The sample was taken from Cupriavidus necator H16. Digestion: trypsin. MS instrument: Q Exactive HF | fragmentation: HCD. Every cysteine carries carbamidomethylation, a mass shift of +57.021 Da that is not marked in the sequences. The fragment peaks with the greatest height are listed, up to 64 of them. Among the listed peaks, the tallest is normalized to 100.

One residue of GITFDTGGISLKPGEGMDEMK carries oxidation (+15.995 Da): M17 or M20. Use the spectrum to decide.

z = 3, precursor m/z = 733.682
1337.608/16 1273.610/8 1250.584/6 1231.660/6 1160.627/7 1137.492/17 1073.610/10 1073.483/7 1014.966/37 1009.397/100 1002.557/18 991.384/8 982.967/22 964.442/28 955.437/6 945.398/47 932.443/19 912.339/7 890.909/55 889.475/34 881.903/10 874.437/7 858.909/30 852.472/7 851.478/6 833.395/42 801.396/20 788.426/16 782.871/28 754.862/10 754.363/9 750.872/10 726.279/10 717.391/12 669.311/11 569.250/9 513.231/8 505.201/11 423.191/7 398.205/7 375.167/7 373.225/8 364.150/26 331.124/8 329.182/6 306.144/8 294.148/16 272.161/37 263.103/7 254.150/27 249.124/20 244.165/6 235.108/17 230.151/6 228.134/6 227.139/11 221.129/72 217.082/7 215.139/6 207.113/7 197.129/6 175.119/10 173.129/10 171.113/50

A modification at M20 accounts for y2 at 294.148 and y3 at 423.191, whereas one at M17 does not. The site of modification is M20; the peptide is GITFDTGGISLKPGEGMDEM[+15.9949]K.

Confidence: confident
Peak labels: 171.113 is b2, 197.129 is int IT-H2O, 215.139 is int IT, 217.082 is int DT, 221.129 is int TF-CO, 228.134 is int GGI, 230.151 is y2-CH4SO, 244.165 is a3, 249.124 is int TF, 254.150 is b3-H2O, 263.103 is int FD, 272.161 is b3, 294.148 is y2, 329.182 is int TGGI, 331.124 is int DTGG, 364.150 is int TFD, 423.191 is y3, 505.201 is y9(2+), 569.250 is y10(2+), 669.311 is y12(2+), 726.279 is y6, 750.872 is y15-CH4SO(2+), 754.363 is y14(2+), 754.862 is y14(2+)+i, 782.871 is y15(2+), 801.396 is y16-CH4SO(2+), 833.395 is y16(2+), 858.909 is y17-CH4SO(2+), 881.903 is y17-H2O(2+), 890.909 is y17(2+), 912.339 is y8, 932.443 is y18-CH4SO(2+), 945.398 is y9-CH4SO, 955.437 is y18-H2O(2+), 964.442 is y18(2+), 982.967 is y19-CH4SO(2+), 991.384 is y9-H2O, 1009.397 is y9, 1014.966 is y19(2+), 1137.492 is y10, 1250.584 is y11, 1273.610 is y12-CH4SO, 1337.608 is y12
Apparently also in the isolation window: YAASALTAAAELSAR (2+, m/z 733.39): 175.119 is y1, 235.108 is b2, 306.144 is b3, 717.391 is y7, 788.426 is y8, 889.475 is y9, 1002.557 is y10, 1160.627 is y12, 1231.660 is y13